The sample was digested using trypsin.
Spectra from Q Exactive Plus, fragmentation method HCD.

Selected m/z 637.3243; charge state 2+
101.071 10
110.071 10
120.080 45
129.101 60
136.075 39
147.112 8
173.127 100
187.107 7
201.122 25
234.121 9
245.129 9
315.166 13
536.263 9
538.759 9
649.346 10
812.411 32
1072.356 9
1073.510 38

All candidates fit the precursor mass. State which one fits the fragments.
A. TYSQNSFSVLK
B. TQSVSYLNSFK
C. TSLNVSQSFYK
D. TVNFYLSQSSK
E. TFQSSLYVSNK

Choice D (TVNFYLSQSSK).

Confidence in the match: 99%
Peak labels:
147.112: y1
536.263: y5
649.346: y6
812.411: y7
1073.510: y9
201.122: b2
315.166: b3
129.101: y1-H2O
173.127: a2
101.071: Q immonium
120.080: F immonium
136.075: Y immonium